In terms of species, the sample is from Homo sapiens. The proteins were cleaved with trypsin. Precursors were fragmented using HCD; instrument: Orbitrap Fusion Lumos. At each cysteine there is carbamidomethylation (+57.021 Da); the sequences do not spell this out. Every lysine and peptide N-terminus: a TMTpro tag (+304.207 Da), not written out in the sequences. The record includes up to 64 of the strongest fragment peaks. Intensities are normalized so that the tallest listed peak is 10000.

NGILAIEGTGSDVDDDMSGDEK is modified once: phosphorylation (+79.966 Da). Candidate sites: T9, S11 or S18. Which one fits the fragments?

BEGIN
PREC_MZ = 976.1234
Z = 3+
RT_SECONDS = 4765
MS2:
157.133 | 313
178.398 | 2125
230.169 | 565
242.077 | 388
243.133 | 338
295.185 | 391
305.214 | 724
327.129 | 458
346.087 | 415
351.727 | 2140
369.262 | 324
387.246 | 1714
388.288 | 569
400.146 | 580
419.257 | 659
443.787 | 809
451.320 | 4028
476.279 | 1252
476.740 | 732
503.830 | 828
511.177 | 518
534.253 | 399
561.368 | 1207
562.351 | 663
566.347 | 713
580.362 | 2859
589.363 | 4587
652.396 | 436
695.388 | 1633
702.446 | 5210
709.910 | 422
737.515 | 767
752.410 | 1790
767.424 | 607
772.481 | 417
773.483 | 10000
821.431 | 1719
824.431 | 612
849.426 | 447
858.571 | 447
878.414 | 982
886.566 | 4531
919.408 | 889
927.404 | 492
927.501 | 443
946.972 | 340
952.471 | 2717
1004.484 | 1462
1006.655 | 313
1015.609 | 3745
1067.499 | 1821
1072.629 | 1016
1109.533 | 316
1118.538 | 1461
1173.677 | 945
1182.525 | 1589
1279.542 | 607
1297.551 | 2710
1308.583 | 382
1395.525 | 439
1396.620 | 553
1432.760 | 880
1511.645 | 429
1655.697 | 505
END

The ions y(5) at 919.408, y(9) at 1395.525 and b(12) at 1432.760 fit S18 and not S11. The ion evidence from y(5) at 919.408, b(9) at 1173.677 and b(12) at 1432.760 matches a modified S18 and not a modification on T9. The modification is located at S18, i.e. NGILAIEGTGSDVDDDMS(ph)GDEK.

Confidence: 0.99
Assignments:
- int IE, 243.133
- tag ion, 305.214
- int DDD, 346.087
- b(1), 419.257
- y(1), 451.320
- b(2), 476.279
- y(6)-H3PO4^2+, 476.740
- y(7)-H3PO4^2+, 534.253
- a(3), 561.368
- y(2)-H2O, 562.351
- y(2), 580.362
- b(3), 589.363
- y(3), 695.388
- b(4), 702.446
- y(4), 752.410
- b(5), 773.483
- y(5)-H3PO4, 821.431
- a(6), 858.571
- b(6), 886.566
- y(5), 919.408
- y(6)-H3PO4, 952.471
- b(7), 1015.609
- y(7)-H3PO4, 1067.499
- b(8), 1072.629
- b(9), 1173.677
- y(8)-H3PO4, 1182.525
- y(9)-H3PO4, 1297.551
- y(9), 1395.525
- y(10)-H3PO4, 1396.620
- b(12), 1432.760
- y(11)-H3PO4, 1511.645
- y(13)-H3PO4, 1655.697